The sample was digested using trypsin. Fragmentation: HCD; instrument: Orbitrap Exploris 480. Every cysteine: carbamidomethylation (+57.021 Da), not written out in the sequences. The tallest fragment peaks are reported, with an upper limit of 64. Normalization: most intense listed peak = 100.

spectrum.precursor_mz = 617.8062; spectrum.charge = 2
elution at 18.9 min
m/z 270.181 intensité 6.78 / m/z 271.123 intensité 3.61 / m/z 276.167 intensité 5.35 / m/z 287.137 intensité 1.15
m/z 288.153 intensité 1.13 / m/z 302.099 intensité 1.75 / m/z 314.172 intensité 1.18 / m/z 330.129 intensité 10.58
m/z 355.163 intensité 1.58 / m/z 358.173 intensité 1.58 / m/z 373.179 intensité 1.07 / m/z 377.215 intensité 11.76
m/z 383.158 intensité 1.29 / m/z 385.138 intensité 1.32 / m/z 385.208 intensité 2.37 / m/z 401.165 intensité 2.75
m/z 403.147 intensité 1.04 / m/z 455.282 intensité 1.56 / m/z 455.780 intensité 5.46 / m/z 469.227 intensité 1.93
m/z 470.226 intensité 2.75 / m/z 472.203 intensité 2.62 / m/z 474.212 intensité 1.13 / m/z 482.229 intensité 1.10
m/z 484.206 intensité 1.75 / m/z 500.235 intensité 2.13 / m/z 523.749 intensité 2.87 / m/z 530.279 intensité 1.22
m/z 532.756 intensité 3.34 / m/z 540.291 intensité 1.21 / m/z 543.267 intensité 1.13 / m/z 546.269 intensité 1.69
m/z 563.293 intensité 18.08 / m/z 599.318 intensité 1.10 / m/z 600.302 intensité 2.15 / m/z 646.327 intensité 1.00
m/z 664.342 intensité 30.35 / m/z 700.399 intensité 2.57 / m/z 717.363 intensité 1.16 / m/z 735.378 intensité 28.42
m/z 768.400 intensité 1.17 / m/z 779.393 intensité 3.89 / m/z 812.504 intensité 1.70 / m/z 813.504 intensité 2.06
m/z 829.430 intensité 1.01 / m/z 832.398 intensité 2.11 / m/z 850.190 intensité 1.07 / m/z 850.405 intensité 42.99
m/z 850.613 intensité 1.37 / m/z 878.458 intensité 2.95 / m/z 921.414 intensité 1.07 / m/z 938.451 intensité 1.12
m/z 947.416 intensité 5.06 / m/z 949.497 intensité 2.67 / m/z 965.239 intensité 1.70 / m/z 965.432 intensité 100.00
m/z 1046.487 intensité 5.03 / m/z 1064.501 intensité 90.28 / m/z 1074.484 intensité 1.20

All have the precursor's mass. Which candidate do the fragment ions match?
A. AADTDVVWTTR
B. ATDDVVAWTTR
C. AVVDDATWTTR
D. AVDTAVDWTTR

C fits best. Series b and y, matched ions: 3 for A, 4 for B, 12 for C and 5 for D.

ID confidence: confident
Marked peaks:
y2: 276.17
y3: 377.22
y4: 563.29
y5: 664.34
y6: 735.38
y7: 850.41
y8: 965.43
y9: 1064.50
y9++: 532.76
b3: 270.18
b4: 385.21
b5: 500.24
y4-NH3: 546.27
y5-H2O: 646.33
y6-H2O: 717.36
y7-H2O: 832.40
y8-H2O: 947.42
y8-H2O++: 474.21
y9-H2O: 1046.49
y9-H2O++: 523.75
b5-H2O: 482.23
internal DDA: 302.10
internal VVD: 314.17
internal VDD: 330.13
internal VDDA: 401.17
internal DDAT: 403.15
Probably mixed in: ASQAVFDAAVEK (2+), giving b3 287.14, b4 358.17, y7 779.39, y8 878.46, y9 949.50